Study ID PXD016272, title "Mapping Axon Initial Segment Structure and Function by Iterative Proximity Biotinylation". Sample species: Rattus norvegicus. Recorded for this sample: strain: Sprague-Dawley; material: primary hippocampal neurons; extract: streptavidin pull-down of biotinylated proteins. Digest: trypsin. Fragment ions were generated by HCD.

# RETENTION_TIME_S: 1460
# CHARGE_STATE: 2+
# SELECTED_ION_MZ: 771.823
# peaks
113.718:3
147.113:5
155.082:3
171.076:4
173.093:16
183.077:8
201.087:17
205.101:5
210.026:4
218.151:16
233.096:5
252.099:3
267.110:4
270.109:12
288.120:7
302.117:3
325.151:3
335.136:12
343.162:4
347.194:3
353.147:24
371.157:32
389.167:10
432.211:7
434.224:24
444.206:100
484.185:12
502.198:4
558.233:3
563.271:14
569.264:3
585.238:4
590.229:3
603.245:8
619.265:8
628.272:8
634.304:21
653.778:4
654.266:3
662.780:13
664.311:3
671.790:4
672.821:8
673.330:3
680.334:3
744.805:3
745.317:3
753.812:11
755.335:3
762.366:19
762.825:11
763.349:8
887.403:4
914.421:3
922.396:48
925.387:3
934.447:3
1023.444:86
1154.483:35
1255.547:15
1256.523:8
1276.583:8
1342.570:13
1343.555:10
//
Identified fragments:
mz,ion
1023.444,y9
922.396,y8
1154.483,y10
371.157,b4-H2O
434.224,y4
634.304,y6
762.366,y7
201.087,b2
173.093,a2
218.151,y2
1255.547,y11
563.271,y5
1342.570,y12
662.780,y12-H2O 2+
270.109,b3-H2O
762.825,p-H2O 2+
389.167,b4
603.245,b6-H2O
183.077,b2-H2O
628.272,y11 2+
619.265,y11-H2O 2+
288.120,b3
147.113,y1
205.101,internal TM-CO
233.096,internal TM
671.790,y12 2+
502.198,b5-H2O
347.194,y3
Candidates:
  EASTMTC[+57.0215]QAESEAK	confident, 99%
Matched intensity: 62%
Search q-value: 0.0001
Species: Rattus norvegicus
Order taken from the database: E1-A2